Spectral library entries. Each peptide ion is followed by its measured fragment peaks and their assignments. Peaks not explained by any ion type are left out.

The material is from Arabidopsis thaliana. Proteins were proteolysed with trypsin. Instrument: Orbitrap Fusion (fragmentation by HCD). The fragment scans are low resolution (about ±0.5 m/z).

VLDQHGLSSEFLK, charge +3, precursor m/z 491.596
213.2  12 "b2"
260.2  16 "y2"
407.4  15 "y3"
509.7  81 "y9^2"
536.3  8 "y4"
573.6  15 "y10^2"
593.3  6 "b5"
623.5  11 "y5"
631.2  85 "y11^2"
687.7  100 "y12^2"
710.5  25 "y6"
711.6  13 "y6 M+1"
823.6  14 "y7"
824.6  7 "y7 M+1"
880.7  74 "y8"
881.7  32 "y8 M+1"
1017.8  27 "y9"
Confidence in the match: secure

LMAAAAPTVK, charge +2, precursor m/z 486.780
217.2  68 "a2"
245.2  28 "b2"
298.2  4 "b3-18"
369.3  3 "b4-18"
426.3  9 "y4-18"
427.3  2 "y4-18 M+1"
444.3  49 "y4"
445.3  13 "y4 M+1"
511.3  4 "b6-18"
515.4  14 "y5"
516.3  2 "y5 M+1"
586.5  28 "y6"
587.6  7 "y6 M+1"
657.5  35 "y7"
658.5  15 "y7 M+1"
728.6  100 "y8"
729.6  41 "y8 M+1"
859.7  15 "y9"
860.6  5 "y9 M+1"
Confidence in the match: secure

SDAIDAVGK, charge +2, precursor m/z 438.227
203.1  93 "b2"
256.2  12 "b3-18"
274.1  48 "b3"
303.3  28 "y3"
374.3  33 "y4"
429.5  10 "prec-18^2"
489.3  100 "y5"
490.3  28 "y5 M+1"
602.5  70 "y6"
603.6  13 "y6 M+1"
673.5  80 "y7"
771.4  4 "y8-17"
788.5  13 "y8"
Confidence in the match: secure